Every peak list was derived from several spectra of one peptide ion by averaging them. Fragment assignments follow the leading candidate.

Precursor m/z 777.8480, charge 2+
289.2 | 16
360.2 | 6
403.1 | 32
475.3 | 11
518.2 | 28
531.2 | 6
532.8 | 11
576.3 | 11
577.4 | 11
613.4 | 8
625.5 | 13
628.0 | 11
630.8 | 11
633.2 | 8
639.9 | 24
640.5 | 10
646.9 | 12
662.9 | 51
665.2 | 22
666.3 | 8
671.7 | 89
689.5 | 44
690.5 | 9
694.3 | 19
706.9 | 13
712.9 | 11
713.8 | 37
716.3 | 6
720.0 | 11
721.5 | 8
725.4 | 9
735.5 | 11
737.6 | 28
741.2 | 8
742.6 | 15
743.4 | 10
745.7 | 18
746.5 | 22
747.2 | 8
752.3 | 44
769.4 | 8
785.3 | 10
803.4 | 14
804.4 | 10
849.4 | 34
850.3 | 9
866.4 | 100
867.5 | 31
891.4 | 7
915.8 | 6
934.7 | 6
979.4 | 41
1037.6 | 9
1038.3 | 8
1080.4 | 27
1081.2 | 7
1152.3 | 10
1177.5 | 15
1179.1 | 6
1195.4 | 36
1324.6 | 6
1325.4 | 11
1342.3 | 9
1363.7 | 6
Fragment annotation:
866.4,y7
671.7,y11(2+)
662.9,y11-H2O(2+)
689.5,b6
752.3,y6
979.4,y8
1195.4,y10
403.1,y3
867.5,y7 iso1
518.2,y4
1080.4,y9
665.2,y5
289.2,y2
1177.5,y10-H2O
803.4,b7
576.3,b5
475.3,b4
785.3,b7-H2O
690.5,b6 iso1
721.5,y12(2+)
666.3,y5 iso1
1324.6,y11-H2O
360.2,b3
ID: LVM(ox)DTLNSM(ox)DNNR
P(correct): 99%
Molecular formula: C60H103N19O25S2; Calculated monoisotopic mass: 1553.6814 Da; Share of listed intensity explained: 57%; Cleavages seen: 11 of 12; From protein: Probable prefoldin subunit 2 (SPAC227.10, Q9UTC9); Residues: 41-53; Stretches of unproven order: N12-R13

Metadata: This sample is of Schizosaccharomyces pombe origin. The technique used to fragment the peptides was CID. The fragment scans are low resolution (about ±0.5 m/z).